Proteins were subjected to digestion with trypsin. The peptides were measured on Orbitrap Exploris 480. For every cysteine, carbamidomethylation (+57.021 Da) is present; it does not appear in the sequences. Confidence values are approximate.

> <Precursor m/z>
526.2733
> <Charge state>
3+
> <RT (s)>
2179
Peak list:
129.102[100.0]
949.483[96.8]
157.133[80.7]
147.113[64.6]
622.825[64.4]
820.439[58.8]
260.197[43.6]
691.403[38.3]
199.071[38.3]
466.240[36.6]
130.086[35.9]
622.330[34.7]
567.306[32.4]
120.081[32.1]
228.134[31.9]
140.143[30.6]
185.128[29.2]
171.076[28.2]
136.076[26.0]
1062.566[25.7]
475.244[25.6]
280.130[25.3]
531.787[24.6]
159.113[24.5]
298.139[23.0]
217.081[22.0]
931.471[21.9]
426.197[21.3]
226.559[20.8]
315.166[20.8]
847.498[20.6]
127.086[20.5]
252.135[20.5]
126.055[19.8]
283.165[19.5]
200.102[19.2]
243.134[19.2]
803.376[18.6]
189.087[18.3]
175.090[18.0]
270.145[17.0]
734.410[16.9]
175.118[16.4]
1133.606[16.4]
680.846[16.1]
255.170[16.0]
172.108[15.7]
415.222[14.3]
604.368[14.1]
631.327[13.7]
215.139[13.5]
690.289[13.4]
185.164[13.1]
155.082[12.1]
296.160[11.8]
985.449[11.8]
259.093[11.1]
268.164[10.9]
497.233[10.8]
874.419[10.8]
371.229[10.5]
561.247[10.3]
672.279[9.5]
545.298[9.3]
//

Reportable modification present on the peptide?
No, there is none to report.

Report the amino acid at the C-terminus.
Lysine (K).

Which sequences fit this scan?
ESVQAIEESSKEIK, 99%

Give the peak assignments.
ion	m/z
y1	147.113
y2	260.197
y5	604.368
y6	691.403
y7	820.439
y8	949.483
y8++	475.244
y9	1062.566
y9++	531.787
y10	1133.606
y10++	567.306
b2	217.081
y1-H2O	129.102
y1-NH3	130.086
y3-H2O	371.229
y8-H2O	931.471
y8-H2O++	466.240
y11-H2O++	622.330
y11-NH3++	622.825
b2-H2O	199.071
b3-H2O	298.139
b4-H2O	426.197
b5-H2O	497.233
a2	189.087
AI-CO internal	157.133
QA-CO internal	172.108
AI internal	185.128
QA internal	200.102
IE-CO internal	215.139
VQ internal	228.134
IE internal	243.134
EE internal	259.093
SVQ internal	315.166